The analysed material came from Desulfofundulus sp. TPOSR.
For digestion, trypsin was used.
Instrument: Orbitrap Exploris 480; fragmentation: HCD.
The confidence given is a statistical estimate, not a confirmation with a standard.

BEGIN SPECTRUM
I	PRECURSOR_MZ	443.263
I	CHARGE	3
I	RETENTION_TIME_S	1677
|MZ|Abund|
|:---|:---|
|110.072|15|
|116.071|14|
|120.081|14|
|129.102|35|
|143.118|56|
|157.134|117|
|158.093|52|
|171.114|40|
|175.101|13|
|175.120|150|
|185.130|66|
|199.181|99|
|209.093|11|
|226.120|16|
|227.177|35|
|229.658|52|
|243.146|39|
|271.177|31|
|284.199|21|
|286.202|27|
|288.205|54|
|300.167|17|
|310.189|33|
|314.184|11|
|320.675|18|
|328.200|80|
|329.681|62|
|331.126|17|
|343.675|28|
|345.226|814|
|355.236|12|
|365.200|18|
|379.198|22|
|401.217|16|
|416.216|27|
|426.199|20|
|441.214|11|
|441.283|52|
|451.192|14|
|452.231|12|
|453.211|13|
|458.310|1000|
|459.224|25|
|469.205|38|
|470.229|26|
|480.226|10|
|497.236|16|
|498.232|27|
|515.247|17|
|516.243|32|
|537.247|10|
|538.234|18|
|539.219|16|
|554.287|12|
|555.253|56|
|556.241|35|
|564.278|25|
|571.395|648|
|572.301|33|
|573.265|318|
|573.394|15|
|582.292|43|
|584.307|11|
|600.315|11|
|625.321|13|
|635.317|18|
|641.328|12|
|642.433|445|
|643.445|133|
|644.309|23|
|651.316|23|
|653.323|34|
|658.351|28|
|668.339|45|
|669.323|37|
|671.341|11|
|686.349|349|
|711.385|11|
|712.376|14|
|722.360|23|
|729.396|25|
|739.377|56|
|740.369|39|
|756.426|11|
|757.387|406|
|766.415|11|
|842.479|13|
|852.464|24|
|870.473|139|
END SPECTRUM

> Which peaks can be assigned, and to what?
y(1) +R 175.120; y(2) +I 288.205; y(3) +G 345.226; y(4) +I 458.310; y(4)²⁺ 229.658; y(5) +L 571.395; y(5)²⁺ 286.202; y(6) +A 642.433; b(2) +NK 243.146; b(3) +G 300.167; b(4) +T 401.217; b(5) +D 516.243; b(6) +G 573.265; b(7) +L 686.349; b(7)²⁺ 343.675; b(8) +A 757.387; b(8)²⁺ 379.198; b(9) +L 870.473; y(1)-NH3 158.093; y(2)-NH3 271.177; y(3)-NH3 328.200; y(4)-NH3 441.283; b(2)-NH3 226.120; b(5)-H2O 498.232; b(6)-H2O 555.253; b(6)-NH3 556.241; b(7)-H2O 668.339; b(7)-NH3 669.323; b(8)-H2O 739.377; b(9)-H2O 852.464; a(7) 658.351; a(8) 729.396; a(9) 842.479; int GL-CO 143.118; int LA-CO 157.134; int GL 171.114; int LA 185.130; int LI-CO 199.181; int LI 227.177; int LIG 284.199; int GTDG 331.126; int GLAL 355.236

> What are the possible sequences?
#1 NKGTDGLALIGIR	near certain

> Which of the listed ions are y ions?
y1, y2, y3, y4, y5 and y6.